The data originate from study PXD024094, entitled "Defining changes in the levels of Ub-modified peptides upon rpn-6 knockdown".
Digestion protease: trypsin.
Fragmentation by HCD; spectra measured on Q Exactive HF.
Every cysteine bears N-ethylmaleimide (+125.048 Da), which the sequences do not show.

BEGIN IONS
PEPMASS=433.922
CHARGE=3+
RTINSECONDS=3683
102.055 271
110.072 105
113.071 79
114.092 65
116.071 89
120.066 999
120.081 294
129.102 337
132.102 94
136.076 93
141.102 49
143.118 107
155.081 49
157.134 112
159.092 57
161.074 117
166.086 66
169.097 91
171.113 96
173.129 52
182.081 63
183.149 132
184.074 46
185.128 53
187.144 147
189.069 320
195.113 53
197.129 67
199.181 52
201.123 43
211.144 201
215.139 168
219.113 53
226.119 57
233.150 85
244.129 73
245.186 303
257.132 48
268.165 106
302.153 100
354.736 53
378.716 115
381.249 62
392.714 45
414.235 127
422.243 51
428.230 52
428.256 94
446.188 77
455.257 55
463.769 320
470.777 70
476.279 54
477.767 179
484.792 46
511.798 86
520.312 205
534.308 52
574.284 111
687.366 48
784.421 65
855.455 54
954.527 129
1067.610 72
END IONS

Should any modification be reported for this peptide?
No modification to report.

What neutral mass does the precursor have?
1298.744 Da, where the mass equals 3 times (m/z − 1.00728).

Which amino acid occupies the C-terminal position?
Threonine (T).

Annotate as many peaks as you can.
{"120.066": "y1 +T", "233.150": "y2 +L", "244.129": "b2 +KD", "166.086": "b3(2+) +S", "446.188": "b4 +D", "574.284": "b5 +K", "784.421": "b7 +PI", "392.714": "b7(2+)", "954.527": "b9 +VA", "477.767": "b9(2+)", "1067.610": "b10 +I", "534.308": "b10(2+)", "102.055": "y1-18", "215.139": "y2-18", "226.119": "b2-18", "381.249": "internal PIVA"}

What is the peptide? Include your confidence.
1. KDSDKPIVAILT (0.98)

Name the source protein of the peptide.
Protein disulfide-isomerase (pdi-3, G5ED07), residues 309 to 320.